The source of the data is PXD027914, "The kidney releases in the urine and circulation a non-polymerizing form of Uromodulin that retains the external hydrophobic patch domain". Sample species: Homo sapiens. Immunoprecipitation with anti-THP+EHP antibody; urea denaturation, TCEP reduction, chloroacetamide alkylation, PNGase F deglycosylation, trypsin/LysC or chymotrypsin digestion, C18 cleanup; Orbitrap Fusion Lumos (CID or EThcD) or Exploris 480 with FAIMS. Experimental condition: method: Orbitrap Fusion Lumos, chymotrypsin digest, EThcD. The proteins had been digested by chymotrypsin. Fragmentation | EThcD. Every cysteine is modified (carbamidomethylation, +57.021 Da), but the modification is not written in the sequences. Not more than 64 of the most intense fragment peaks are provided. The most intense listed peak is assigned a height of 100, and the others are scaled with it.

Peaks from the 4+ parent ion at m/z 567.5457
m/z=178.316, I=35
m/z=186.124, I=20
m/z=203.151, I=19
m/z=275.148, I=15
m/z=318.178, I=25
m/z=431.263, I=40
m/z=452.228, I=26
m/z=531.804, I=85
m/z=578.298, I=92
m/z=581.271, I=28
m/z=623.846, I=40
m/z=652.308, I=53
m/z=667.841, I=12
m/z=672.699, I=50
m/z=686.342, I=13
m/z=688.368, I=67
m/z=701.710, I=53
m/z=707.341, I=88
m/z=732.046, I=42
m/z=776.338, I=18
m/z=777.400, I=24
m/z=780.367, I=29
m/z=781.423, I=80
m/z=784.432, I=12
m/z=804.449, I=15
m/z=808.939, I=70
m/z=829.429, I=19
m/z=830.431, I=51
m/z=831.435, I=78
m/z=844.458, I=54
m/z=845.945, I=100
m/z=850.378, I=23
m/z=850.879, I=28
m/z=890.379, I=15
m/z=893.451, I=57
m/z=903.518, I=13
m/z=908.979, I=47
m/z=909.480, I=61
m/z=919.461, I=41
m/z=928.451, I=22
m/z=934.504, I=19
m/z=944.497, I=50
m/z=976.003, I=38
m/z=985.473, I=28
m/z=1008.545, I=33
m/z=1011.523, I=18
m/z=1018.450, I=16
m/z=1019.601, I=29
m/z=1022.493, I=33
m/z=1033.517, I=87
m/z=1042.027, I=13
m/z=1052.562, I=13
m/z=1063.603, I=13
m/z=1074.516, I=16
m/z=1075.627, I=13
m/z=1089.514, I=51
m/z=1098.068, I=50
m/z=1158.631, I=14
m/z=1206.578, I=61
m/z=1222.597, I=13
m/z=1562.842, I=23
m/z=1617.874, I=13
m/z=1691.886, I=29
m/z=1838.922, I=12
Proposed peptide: GKDLM[Oxidation]EKVKSPELQAEAKSY (prob. 99%)
Mods: oxidation on M5; Theoretical neutral mass: 2266.1515 Da; Cleavages seen: 17 of 19; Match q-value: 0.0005; Measured neutral mass: 2266.154 Da; Stretches of unproven order: K7-V8, S10-P11
Fragment assignments:
186.124	b2
203.151	c2
318.178	c3
431.263	c4
452.228	z4
531.804	c9^2
578.298	c5
581.271	z5
623.846	c11^2
652.308	z6
667.841	z12^2
672.699	c18^3
688.368	c12^2
701.710	c19^3
707.341	c6
732.046	z19^3
780.367	z7
781.423	z14^2
808.939	c14^2
844.458	c15^2
845.945	z15^2
893.451	z8
908.979	c16^2
909.480	c16^2 M+1
919.461	z16^2
934.504	c8
944.497	c17^2
976.003	z17^2
1008.545	c18^2
1022.493	z9
1033.517	z18^2
1206.578	z11
1222.597	y11
1562.842	z14+H
1691.886	z15+H
1838.922	z16+H